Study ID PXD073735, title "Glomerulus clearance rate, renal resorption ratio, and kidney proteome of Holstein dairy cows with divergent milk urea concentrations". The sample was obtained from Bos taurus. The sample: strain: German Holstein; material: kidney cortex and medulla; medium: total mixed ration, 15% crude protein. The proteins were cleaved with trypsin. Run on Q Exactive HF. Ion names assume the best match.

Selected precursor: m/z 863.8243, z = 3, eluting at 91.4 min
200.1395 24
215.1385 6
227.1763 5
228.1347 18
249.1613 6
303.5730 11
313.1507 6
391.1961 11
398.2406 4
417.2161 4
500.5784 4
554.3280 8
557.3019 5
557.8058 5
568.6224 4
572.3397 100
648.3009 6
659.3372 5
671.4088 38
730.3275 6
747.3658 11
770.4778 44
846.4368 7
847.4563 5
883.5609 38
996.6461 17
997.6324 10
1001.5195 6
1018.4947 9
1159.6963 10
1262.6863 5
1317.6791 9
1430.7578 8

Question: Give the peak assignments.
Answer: a2 200.1395, internal TL 215.1385, internal LL 227.1763, b2 228.1347, internal PGAS 313.1507, b3 391.1961, y6-H2O 554.3280, y6 572.3397, b6 648.3009, y7 671.4088, b7 747.3658, y8 770.4778, b8 846.4368, y9 883.5609, y10 996.6461, y11 1159.6963, b13 1317.6791, b14 1430.7578

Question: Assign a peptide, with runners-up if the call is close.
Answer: NLYGEAVVATLEGLYLLVVPGASIK 99%

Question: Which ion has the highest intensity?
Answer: The ion observed at m/z 572.3397 is y6. It represents the last 6 residues (PGASIK), charge 1+.